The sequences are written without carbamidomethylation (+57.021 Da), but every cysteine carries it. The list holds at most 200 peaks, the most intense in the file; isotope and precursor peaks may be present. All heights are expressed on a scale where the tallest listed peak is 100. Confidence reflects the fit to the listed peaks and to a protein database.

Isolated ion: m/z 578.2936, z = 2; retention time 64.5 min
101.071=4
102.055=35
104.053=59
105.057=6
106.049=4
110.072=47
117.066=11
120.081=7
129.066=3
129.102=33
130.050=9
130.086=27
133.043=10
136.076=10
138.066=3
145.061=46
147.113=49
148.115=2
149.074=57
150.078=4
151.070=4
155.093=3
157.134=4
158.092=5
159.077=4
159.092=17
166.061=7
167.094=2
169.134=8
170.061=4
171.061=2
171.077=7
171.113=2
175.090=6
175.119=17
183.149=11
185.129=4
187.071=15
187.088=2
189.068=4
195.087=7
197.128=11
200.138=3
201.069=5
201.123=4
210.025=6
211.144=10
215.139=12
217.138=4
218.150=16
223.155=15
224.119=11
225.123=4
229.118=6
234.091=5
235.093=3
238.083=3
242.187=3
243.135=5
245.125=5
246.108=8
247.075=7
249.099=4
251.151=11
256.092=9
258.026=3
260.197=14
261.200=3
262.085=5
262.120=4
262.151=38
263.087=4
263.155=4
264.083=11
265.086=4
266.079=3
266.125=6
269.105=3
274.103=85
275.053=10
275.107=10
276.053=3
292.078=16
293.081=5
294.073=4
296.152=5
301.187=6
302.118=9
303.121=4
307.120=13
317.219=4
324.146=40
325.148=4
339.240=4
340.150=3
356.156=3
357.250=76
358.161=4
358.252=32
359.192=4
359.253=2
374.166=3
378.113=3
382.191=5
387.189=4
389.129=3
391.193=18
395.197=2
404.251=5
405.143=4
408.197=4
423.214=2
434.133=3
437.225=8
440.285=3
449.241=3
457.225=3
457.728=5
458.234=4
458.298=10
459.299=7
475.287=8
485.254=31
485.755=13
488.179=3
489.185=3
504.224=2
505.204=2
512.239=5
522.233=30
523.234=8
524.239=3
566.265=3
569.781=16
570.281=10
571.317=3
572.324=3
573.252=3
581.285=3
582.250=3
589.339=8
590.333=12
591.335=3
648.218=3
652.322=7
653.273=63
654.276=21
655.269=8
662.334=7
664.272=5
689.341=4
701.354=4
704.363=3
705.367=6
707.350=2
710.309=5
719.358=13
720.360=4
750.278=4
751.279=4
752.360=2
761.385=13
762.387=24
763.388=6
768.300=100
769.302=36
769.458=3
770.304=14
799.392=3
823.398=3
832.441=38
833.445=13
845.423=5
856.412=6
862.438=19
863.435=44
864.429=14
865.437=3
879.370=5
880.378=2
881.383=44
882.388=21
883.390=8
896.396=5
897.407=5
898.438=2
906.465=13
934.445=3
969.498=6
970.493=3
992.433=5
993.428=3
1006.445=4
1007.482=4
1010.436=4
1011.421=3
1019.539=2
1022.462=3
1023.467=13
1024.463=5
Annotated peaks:
- y1, 147.113
- y2, 260.197
- y3, 317.219
- y4, 404.251
- y5, 475.287
- y7, 719.358
- y8, 832.441
- y9, 969.498
- y9++, 485.254
- b2, 324.146
- b3, 437.225
- b8, 896.396
- y1-H2O, 129.102
- y1-NH3, 130.086
- y2-H2O, 242.187
- a2, 296.152
- precursor-NH3++, 569.781
- internal DAS-H2O, 256.092
- internal DAS, 274.103
- internal IED-H2O, 340.150
- internal IED, 358.161
- Imm-E, 102.055
- Imm-H, 110.072
- Imm-W, 159.092
- y1 13C, 148.115
- y2 13C, 261.200
- internal DAS 13C, 275.107
- b2 13C, 325.148
- y9++ 13C, 485.755
- precursor-NH3++ 13C, 570.281
- y7 13C, 720.360
- y8 13C, 833.445
- b8 13C, 897.407
Putative peptide: WHIEDASGIK
Match probability: 99%
Formula: C52H78N14O16
Calculated monoisotopic mass: 1154.5720 Da
Precursor error: +0.5 ppm
Matched intensity: 27%
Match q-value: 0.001
Protein: Thiaminase-2/PQQC domain-containing protein (DPMN_120803, A0A9D4GP05)
Residues: 121-130
Stretches of unproven order: E4-D5

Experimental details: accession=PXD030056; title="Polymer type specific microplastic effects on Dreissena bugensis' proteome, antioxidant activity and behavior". Taxon: Dreissena rostriformis bugensis. The sample: material: digestive gland. Proteolysis was carried out with trypsin. Instrument | Q Exactive HF-X.